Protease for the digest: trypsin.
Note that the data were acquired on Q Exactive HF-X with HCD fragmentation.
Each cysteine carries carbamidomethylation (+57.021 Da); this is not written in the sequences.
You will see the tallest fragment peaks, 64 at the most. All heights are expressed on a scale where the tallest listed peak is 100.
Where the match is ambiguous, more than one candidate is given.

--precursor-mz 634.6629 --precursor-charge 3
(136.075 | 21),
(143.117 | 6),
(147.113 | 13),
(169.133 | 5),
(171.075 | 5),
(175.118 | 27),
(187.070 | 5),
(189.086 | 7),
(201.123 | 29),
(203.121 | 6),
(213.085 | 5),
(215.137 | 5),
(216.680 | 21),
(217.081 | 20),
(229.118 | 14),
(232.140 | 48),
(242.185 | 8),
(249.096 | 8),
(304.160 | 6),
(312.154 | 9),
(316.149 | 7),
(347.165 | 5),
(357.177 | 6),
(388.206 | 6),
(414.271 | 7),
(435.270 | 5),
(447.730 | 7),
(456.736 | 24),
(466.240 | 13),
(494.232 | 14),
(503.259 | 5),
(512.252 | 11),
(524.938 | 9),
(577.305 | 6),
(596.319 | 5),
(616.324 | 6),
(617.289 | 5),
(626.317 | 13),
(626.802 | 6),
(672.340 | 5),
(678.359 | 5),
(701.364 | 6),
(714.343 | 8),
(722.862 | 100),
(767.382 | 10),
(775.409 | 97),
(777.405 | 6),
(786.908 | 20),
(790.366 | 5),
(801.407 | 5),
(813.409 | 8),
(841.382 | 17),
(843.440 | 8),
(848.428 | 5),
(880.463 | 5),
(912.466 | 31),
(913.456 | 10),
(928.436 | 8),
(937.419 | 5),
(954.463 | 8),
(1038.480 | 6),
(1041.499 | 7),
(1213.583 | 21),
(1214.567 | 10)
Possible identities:
1. DTIKPQVDRYELPN(deam)GR (prob. 0.90)
PTMs: deamidation on N14
Formula: C82H132N24O28
Theoretical neutral mass: 1900.9643 Da
Cleavages seen: 8 of 15
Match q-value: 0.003
Neutral mass: 1900.967 Da
Fragment ions:
(136.075 | 21) Imm-Y,
(143.117 | 6) unassigned,
(147.113 | 13) unassigned,
(169.133 | 5) unassigned,
(171.075 | 5) unassigned,
(175.118 | 27) y1+,
(187.070 | 5) unassigned,
(189.086 | 7) a2+,
(201.123 | 29) unassigned,
(203.121 | 6) unassigned,
(213.085 | 5) unassigned,
(215.137 | 5) unassigned,
(216.680 | 21) unassigned,
(217.081 | 20) b2+,
(229.118 | 14) unassigned,
(232.140 | 48) y2+,
(242.185 | 8) unassigned,
(249.096 | 8) unassigned,
(304.160 | 6) unassigned,
(312.154 | 9) b3-H2O+,
(316.149 | 7) unassigned,
(347.165 | 5) y3+,
(357.177 | 6) unassigned,
(388.206 | 6) unassigned,
(414.271 | 7) unassigned,
(435.270 | 5) unassigned,
(447.730 | 7) unassigned,
(456.736 | 24) unassigned,
(466.240 | 13) unassigned,
(494.232 | 14) unassigned,
(503.259 | 5) y8++,
(512.252 | 11) unassigned,
(524.938 | 9) y13+++,
(577.305 | 6) unassigned,
(596.319 | 5) y15+++,
(616.324 | 6) unassigned,
(617.289 | 5) unassigned,
(626.317 | 13) unassigned,
(626.802 | 6) unassigned,
(672.340 | 5) unassigned,
(678.359 | 5) unassigned,
(701.364 | 6) unassigned,
(714.343 | 8) y12-NH3++,
(722.862 | 100) y12++,
(767.382 | 10) unassigned,
(775.409 | 97) unassigned,
(777.405 | 6) unassigned,
(786.908 | 20) y13++,
(790.366 | 5) unassigned,
(801.407 | 5) unassigned,
(813.409 | 8) unassigned,
(841.382 | 17) unassigned,
(843.440 | 8) unassigned,
(848.428 | 5) unassigned,
(880.463 | 5) unassigned,
(912.466 | 31) unassigned,
(913.456 | 10) unassigned,
(928.436 | 8) unassigned,
(937.419 | 5) unassigned,
(954.463 | 8) unassigned,
(1038.480 | 6) unassigned,
(1041.499 | 7) unassigned,
(1213.583 | 21) unassigned,
(1214.567 | 10) unassigned